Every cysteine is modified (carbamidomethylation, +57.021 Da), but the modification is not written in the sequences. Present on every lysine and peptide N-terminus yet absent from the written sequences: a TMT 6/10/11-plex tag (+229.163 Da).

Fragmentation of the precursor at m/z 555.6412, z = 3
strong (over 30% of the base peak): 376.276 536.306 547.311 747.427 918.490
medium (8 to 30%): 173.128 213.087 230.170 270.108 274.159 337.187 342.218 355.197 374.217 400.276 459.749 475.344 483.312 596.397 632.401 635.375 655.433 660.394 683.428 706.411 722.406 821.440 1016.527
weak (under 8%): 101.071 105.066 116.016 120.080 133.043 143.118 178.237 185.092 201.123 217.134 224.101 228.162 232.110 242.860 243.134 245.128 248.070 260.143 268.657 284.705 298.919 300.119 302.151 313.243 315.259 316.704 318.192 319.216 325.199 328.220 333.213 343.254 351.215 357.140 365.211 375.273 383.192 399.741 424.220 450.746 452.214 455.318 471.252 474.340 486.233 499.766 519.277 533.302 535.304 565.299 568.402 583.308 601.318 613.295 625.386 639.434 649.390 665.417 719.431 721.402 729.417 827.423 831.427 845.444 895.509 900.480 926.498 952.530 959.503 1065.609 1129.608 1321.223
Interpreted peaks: {"376.276": "y1 +K", "536.306": "y2 +C", "268.657": "y2²⁺", "649.390": "y3 +I", "325.199": "y3²⁺", "706.411": "y4 +G", "821.440": "y5 +D", "918.490": "y6 +P", "459.749": "y6²⁺", "343.254": "b1 +L", "400.276": "b2 +G", "547.311": "b3 +M[+15.9949]", "660.394": "b4 +L", "747.427": "b5 +S", "959.503": "b7 +PD", "1016.527": "b8 +G", "1129.608": "b9 +I", "519.277": "y2-NH3", "260.143": "y2-NH3²⁺", "900.480": "y6-H2O", "450.746": "y6-H2O²⁺", "483.312": "b3-CH4SO", "596.397": "b4-CH4SO", "683.428": "b5-CH4SO", "729.417": "b5-H2O", "895.509": "b7-CH4SO", "952.530": "b8-CH4SO", "1065.609": "b9-CH4SO", "315.259": "a1", "632.401": "a4", "719.431": "a5", "173.128": "int(LS-CO)", "185.092": "int(SP)", "201.123": "int(LS)", "213.087": "int(PD)", "270.108": "int(PDG)", "300.119": "int(SPD)", "357.140": "int(SPDG)", "383.192": "int(PDGI)", "133.043": "immonium C(cam)", "230.170": "whole tag"}
Assignment: LGM[+15.9949]LSPDGICK (prob. 99%)
PTMs: oxidation on M3 | Molecular formula: C66[13C]8H127N15[15N]2O21S2 | Calculated mass: 1663.9043 Da | Mass error: -1.5 ppm | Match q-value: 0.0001 | Taxon: Felis catus | Order not shown by the fragments: none

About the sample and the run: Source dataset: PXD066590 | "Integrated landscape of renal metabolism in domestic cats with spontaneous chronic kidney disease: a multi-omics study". Taxon: Felis catus. Sample conditions: material: kidney medulla. Digestion enzyme: trypsin. Tandem mass spectra were obtained on Orbitrap Fusion Lumos.